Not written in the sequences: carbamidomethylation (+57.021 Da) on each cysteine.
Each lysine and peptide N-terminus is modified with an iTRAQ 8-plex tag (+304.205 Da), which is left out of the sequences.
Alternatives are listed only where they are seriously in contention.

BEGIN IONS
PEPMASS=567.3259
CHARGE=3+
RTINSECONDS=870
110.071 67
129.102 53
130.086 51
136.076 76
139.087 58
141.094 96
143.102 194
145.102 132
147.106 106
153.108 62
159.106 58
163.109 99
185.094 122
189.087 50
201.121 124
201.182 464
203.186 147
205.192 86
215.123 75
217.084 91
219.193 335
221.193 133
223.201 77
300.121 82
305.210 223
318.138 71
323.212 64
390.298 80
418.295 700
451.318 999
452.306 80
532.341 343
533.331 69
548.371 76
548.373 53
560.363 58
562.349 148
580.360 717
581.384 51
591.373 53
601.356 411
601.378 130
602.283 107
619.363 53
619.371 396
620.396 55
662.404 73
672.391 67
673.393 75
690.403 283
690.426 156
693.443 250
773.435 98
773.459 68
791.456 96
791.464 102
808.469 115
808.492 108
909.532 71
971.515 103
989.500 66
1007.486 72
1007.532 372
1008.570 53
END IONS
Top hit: LNSATTDLEK [high]
Molecular formula: C59[13C]14H126N18[15N]2O25 | Matched intensity: 55% | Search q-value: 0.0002 | Precursor neutral mass: 1698.956 Da | Residues the ladder does not order: none
Identified fragments: 189.087 int TD-CO; 217.084 int TD; 305.210 tag ion; 390.298 a1; 418.295 b1; 451.318 y1; 532.341 b2; 562.349 y2-H2O; 580.360 y2; 591.373 a3; 601.356 b3-H2O; 619.371 b3; 672.391 b4-H2O; 690.403 b4; 693.443 y3; 773.435 b5-H2O; 791.456 b5; 808.469 y4; 1007.532 b7

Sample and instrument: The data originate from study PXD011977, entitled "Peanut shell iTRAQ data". Biological source: Arachis hypogaea. Sample details: run type: fraction series; material: shell; extract: high-pH reversed-phase peptide fraction; itraq channels: mixed treatment conditions. Digestion protease: trypsin. Data were collected on TripleTOF 5600.